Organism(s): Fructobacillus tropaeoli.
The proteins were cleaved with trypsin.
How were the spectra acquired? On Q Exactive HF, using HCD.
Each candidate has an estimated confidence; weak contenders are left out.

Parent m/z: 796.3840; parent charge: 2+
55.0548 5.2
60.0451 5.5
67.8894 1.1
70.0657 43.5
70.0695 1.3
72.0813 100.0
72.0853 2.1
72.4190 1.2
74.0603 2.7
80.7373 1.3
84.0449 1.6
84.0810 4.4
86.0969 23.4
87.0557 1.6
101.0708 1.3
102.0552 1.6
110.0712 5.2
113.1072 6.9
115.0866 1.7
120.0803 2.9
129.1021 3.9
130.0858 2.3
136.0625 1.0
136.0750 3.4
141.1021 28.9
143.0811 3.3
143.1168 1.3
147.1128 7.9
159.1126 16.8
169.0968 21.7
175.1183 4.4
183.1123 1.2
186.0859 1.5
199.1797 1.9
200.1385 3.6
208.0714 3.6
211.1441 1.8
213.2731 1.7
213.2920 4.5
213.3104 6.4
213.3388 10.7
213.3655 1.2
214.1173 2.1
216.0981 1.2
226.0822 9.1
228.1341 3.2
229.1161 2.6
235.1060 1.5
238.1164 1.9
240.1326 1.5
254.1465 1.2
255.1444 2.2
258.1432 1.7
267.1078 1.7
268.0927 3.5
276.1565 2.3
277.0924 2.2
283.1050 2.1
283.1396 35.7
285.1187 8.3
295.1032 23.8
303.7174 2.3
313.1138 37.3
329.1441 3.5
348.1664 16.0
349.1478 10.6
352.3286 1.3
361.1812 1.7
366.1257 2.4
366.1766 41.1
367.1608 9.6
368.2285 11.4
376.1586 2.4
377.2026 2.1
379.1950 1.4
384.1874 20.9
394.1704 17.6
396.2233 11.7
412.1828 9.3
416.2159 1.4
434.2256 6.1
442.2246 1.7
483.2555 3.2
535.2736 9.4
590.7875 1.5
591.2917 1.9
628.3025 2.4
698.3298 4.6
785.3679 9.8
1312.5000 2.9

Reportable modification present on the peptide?
Yes. Modification(s): cyclisation to pyroglutamate on the N-terminus.

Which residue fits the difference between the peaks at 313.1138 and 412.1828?
The spacing comes out at 99.0690. That corresponds to valine (V), residue mass 99.0684.

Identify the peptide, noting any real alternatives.
[Gln->pyro-Glu]-QNSVPANISYTGTEK, 99%

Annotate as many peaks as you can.
147.1128  y1+
276.1565  y2+
377.2026  y3+
434.2256  y4+
535.2736  y5+
698.3298  y6+
785.3679  y7+
226.0822  b2+
313.1138  b3+
412.1828  b4+
129.1021  y1-H2O+
130.0858  y1-NH3+
258.1432  y2-H2O+
416.2159  y4-H2O+
384.1874  y7-H2O++
208.0714  b2-H2O+
295.1032  b3-H2O+
394.1704  b4-H2O+
84.0449  a1+
285.1187  a3+
141.1021  internal PA-CO
169.0968  internal PA
186.0859  internal AN
200.1385  internal NI-CO
228.1341  internal NI
283.1396  internal PAN
396.2233  internal PANI
483.2555  internal PANIS
60.0451  Imm-S
70.0657  Imm-P
72.0813  Imm-V
74.0603  Imm-T
84.0810  Imm-K-NH3
86.0969  Imm-L/I
87.0557  Imm-N
101.0708  Imm-Q
102.0552  Imm-E
136.0750  Imm-Y

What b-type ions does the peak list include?
b2, b3 and b4.

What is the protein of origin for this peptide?
AlkP superfamily (MdoB) (R53137_KAKDMLNK_01349, A0ABN9YX52), residues 250 to 264 (shared; other genes: 1).

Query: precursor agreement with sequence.
The error is +0.6 ppm relative to the theoretical m/z of 796.3836.

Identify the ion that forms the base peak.
The m/z 72.0813 peak is Imm-V, meaning the immonium ion of valine.